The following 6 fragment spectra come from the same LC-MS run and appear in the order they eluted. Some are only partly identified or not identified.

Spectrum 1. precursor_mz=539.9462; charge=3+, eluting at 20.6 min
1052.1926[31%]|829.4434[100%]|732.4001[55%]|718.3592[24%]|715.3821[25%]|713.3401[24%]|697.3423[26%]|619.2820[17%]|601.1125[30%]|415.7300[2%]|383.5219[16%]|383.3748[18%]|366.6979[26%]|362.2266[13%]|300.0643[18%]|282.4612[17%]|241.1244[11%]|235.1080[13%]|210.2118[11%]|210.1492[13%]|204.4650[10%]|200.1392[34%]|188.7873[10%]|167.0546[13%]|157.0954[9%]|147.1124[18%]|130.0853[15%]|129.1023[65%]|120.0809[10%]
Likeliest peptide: NFNKDVAPPQSTATK (confidence 0.90)
Peak identities:
y1	147.11
y7	732.40
y7++	366.70
y8	829.44
b5	619.28
b6	718.36
y1-H2O	129.10
y1-NH3	130.09
imm F	120.08

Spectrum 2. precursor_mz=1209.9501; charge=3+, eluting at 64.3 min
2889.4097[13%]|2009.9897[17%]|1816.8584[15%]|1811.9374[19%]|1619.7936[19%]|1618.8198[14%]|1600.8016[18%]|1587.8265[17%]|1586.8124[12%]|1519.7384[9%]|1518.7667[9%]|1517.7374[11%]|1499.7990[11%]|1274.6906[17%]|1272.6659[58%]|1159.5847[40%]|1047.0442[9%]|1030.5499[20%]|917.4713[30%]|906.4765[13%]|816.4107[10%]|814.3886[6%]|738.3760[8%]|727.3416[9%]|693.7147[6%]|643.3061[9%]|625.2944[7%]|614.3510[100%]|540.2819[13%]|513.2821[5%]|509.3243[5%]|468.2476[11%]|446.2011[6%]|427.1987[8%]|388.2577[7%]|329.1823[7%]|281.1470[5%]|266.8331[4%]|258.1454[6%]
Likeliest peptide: SQLANETKPFNSSITPTPQSNIIEITSDPEIQK (confidence 0.90)
Peak identities:
y3	388.26
y5	614.35
y7	816.41
y8	917.47
y9	1030.55
y10	1159.58
y11	1272.67
y13	1499.80
y14	1586.81
y16	1811.94
y16++	906.48
b3	329.18
b6	643.31
b14	1517.74
b15	1618.82
y2-NH3	258.15
y19-H2O++	1047.04
b6-H2O	625.29
b15-H2O	1600.80
int. PFNS	446.20
int. PEIQ	468.25
int. PQSNI	540.28
y14 isotope	1587.83

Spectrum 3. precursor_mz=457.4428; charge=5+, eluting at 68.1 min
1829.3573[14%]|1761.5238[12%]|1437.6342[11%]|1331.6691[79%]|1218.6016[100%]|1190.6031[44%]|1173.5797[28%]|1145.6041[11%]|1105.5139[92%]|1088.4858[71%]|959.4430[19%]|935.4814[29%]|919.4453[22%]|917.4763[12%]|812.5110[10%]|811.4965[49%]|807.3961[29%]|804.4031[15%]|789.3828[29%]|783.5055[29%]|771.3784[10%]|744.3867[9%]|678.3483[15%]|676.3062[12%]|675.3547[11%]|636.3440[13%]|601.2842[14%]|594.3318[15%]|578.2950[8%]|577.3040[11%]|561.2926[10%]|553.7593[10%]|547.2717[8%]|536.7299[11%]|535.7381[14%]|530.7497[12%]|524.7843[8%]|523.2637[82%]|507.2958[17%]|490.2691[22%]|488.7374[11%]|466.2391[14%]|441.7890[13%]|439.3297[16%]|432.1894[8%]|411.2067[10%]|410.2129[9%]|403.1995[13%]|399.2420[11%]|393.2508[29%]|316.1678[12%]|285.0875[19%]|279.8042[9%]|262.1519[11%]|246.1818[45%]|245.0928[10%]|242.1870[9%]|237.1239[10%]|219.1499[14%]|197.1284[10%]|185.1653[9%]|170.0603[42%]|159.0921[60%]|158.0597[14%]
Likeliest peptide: WDKNRFEEIIKETSNFVK (confidence 0.90)
Peak identities:
y2	246.18
y3	393.25
y3++	197.13
y4	507.30
y5	594.33
b7++	488.74
b8	1105.51
b9	1218.60
b10	1331.67
y4-NH3	490.27
y5-NH3	577.30
y6-NH3	678.35
y7-NH3	807.40
y8-NH3	935.48
y9-NH3++	524.78
b7-NH3	959.44
b8-NH3	1088.49
b9-NH3++	601.28
a9	1190.60
int. IK	242.19
imm W	159.09

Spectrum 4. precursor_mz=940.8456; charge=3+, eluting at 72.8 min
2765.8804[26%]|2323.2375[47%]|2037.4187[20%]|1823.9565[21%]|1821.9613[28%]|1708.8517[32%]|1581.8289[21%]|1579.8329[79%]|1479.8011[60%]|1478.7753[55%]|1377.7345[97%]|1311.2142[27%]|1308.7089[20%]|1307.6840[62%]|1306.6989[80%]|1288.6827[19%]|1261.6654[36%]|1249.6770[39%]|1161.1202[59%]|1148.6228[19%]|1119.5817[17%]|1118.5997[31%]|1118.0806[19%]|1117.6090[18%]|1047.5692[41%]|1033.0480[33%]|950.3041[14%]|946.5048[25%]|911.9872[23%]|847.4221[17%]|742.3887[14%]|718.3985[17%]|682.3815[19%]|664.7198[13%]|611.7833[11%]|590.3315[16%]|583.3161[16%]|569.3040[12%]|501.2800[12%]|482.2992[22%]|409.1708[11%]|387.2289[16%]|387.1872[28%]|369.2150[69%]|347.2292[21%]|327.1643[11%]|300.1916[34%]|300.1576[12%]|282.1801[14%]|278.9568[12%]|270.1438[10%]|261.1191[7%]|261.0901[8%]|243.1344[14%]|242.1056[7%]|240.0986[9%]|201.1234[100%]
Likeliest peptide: SIVSISGLEILETTAGTTGTSNNKVSIK (confidence 0.99)
Peak identities:
y3	347.23
y10	1047.57
y11	1148.62
y12	1249.68
y13	1306.70
y14	1377.73
y15	1478.78
y16	1579.83
y17	1708.85
y18	1821.96
y22++	1117.61
y23++	1161.12
b2	201.12
b3	300.19
b4	387.23
y13-H2O	1288.68
b3-H2O	282.18
b4-H2O	369.22
b5-H2O	482.30
int. LE	243.13
int. GLE	300.16
int. SGLE	387.19

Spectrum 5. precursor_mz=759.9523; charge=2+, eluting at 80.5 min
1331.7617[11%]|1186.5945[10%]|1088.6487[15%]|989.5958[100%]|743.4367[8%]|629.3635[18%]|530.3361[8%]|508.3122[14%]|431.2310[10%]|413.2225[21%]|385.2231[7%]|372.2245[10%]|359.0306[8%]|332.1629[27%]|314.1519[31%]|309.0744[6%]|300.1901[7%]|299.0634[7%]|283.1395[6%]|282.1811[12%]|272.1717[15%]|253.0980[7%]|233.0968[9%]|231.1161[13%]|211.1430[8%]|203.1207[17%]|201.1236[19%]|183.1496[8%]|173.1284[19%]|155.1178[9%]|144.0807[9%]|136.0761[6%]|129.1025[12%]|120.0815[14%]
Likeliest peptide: VMTVVPIASIFITK (confidence 0.90)
Peak identities:
y4	508.31
y9	989.60
b2	231.12
b3	332.16
b4	431.23
y1-H2O	129.10
b3-H2O	314.15
b4-H2O	413.22
a2	203.12
int. TV-CO	173.13
int. PI-CO	183.15
int. TV	201.12
int. PI	211.14
int. MT	233.10
int. PIA	282.18
int. TVV	300.19
int. PIASIF	629.36
imm F	120.08

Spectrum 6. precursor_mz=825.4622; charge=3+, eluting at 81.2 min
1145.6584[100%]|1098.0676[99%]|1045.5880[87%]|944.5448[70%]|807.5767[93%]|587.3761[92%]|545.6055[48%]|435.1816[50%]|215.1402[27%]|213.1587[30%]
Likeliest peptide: VIKGTNIFENTIVTDEILEVVK (confidence 0.60)
Peak identities:
y5	587.38
y8	944.54
y9	1045.59
b2	213.16
int. TI	215.14

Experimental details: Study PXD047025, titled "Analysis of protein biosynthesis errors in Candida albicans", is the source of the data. Sample source (organism): Candida albicans. Sample details: strain: T0; genotype: wild type; material: cells; medium: YPD; time: exponential phase (OD 1.0-1.5). enzyme=trypsin. The instrument in this experiment was Q Exactive.